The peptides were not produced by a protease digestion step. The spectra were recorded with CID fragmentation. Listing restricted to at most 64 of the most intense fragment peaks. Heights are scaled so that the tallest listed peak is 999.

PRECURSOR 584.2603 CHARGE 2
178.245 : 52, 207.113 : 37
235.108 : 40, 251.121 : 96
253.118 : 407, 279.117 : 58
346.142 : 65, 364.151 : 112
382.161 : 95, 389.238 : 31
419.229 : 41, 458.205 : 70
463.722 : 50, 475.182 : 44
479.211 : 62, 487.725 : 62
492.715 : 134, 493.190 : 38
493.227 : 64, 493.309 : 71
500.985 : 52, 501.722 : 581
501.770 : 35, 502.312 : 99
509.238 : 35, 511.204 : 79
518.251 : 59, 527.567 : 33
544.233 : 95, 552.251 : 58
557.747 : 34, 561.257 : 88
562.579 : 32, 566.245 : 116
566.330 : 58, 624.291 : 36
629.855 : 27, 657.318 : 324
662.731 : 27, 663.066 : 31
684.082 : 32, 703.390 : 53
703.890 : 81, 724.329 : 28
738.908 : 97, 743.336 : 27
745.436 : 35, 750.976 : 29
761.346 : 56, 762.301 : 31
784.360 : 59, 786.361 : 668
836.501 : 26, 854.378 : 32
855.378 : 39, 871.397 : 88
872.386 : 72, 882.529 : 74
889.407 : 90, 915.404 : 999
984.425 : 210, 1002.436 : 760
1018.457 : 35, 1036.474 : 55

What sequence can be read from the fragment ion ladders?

Precursor m/z 584.2603 at 2+ works out to 1166.506 Da neutral mass.

In the y series, reading runs from the C-terminus and begins at water plus a proton (19.018):
y2 253.118: +234.100 = a gap that fits A + Y, or F + S, or H + P (order open)
y3 382.161: +129.043 = E
y4 511.204: +129.043 = E
y5 624.291: +113.087 = L/I
y6 761.346: +137.055 = H
y7 889.407: +128.061 = Q
y8 1036.474: +147.067 = F
The whole peptide (MH+) lies 131.04 above the last y ion, matching M

b series read N-terminus first; origin at a proton (1.007):
b2 279.117: +278.110 = a gap that fits D + Y, or F + M (order open)
b4 544.233: +265.116 = a gap that fits H + Q (order open)
b5 657.318: +113.085 = L/I
b6 786.361: +129.043 = E
b7 915.404: +129.043 = E
b8 1002.436: +87.032 = S
Whole peptide (MH+, less water) minus the last b ion: 147.07 = F

The matched peptide is MFQHIEESF, calculated mass 1166.507 Da. These steps cannot tell L from I.

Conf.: 99%
Annotated peaks: y2-H2O (235.108), a2 (251.121), y2 (253.118), b2 (279.117), y3-H2O (364.151), y3 (382.161), b7(2+) (458.205), b8-H2O(2+) (492.715), y4-H2O (493.190), b8(2+) (501.722), internal-HIEE (509.238), y4 (511.204), b4 (544.233), y5 (624.291), b5 (657.318), y6-H2O (743.336), y6 (761.346), b6 (786.361), y7-H2O (871.397), y7-NH3 (872.386), y7 (889.407), b7 (915.404), b8-H2O (984.425), b8 (1002.436), y8-H2O (1018.457), y8 (1036.474)